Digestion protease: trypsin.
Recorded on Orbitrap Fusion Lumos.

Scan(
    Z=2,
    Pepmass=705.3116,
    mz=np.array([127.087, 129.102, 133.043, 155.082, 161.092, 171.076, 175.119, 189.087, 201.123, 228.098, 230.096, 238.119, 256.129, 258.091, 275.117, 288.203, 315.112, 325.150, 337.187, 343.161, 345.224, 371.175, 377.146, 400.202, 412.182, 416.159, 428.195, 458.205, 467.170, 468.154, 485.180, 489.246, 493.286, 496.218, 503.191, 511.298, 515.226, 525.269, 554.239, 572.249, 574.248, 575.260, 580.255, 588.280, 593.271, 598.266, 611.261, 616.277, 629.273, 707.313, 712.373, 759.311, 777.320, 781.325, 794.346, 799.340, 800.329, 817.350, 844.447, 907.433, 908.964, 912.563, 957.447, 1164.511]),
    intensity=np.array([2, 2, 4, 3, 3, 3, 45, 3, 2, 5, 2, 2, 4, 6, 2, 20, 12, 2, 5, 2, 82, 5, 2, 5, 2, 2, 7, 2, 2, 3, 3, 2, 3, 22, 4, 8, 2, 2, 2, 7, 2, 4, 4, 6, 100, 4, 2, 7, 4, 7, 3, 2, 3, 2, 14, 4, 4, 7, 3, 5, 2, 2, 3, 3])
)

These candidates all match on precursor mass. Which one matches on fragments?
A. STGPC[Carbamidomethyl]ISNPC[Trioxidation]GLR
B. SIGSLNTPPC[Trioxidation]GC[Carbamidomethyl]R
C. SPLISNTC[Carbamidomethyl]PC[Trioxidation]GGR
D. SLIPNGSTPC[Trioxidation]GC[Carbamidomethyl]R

A
Matched b and y ions stand at 14 for A, 2 for B, 1 for C and 2 for D.

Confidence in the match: very likely, 90%
Labelled peaks:
- int GP-CO, 127.087
- C(cam) immonium, 133.043
- int GP, 155.082
- a2, 161.092
- b2-H2O, 171.076
- y1, 175.119
- b2, 189.087
- int IS, 201.123
- b3-H2O, 228.098
- int PC[Carbamidomethyl]-CO, 230.096
- int TGP-H2O, 238.119
- int TGP, 256.129
- int PC[Carbamidomethyl], 258.091
- y2, 288.203
- int GPC[Carbamidomethyl], 315.112
- b4-H2O, 325.150
- b4, 343.161
- y3, 345.224
- int PC[Carbamidomethyl]I, 371.175
- int TGPC[Carbamidomethyl], 416.159
- int GPC[Carbamidomethyl]I, 428.195
- int PC[Carbamidomethyl]IS, 458.205
- b5-H2O, 485.180
- y4, 496.218
- b5, 503.191
- int PC[Carbamidomethyl]ISN, 572.249
- y10-NH3++, 574.248
- a6, 588.280
- y5, 593.271
- b6-H2O, 598.266
- b6, 616.277
- y6, 707.313
- y7-NH3, 777.320
- y7, 794.346
- b8-H2O, 799.340
- b8-NH3, 800.329
- b8, 817.350
- y8, 907.433
- y10, 1164.511